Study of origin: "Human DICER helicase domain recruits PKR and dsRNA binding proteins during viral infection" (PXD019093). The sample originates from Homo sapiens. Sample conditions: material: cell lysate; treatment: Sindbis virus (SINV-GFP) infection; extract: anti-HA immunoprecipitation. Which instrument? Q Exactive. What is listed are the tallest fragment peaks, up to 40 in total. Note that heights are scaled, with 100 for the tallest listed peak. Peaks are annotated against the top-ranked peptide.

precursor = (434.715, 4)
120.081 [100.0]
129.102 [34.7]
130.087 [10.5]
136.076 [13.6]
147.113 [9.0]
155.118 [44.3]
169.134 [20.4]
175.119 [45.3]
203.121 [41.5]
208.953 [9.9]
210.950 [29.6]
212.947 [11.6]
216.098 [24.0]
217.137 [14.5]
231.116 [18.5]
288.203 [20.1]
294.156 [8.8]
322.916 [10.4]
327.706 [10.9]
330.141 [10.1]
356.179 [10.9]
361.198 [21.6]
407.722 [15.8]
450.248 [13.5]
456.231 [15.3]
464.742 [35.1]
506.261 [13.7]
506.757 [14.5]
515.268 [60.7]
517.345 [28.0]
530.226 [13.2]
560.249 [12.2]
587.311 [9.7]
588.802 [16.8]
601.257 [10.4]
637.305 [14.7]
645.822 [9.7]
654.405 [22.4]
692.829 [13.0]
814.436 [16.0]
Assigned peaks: {"175.119": "y1", "288.203": "y2", "517.345": "y4", "654.405": "y5", "327.706": "y5++", "814.436": "y6", "407.722": "y6++", "464.742": "y7++", "515.268": "y8++", "588.802": "y9++", "645.822": "y10++", "231.116": "b2", "560.249": "b5", "456.231": "y7-NH3++", "506.261": "y8-H2O++", "506.757": "y8-NH3++", "637.305": "y10-NH3++", "203.121": "a2", "216.098": "internal SQ", "330.141": "internal SQN", "120.081": "Imm-F"}
Putative peptide: VMSQNFTNC(+57.02)HTKIR
P(correct): 99%
Modified residues: carbamidomethylation on C9 | Molecular formula: C72H118N24O22S2 | Backbone bonds with an ion: 10 of 13 | Protein match: Ras GTPase-activating protein-binding protein 1 (G3BP1, Q13283) | Residues: 65-78 | Protein's organism: Homo sapiens | Order taken from the database: V1-M2, S3-Q4, T11-K12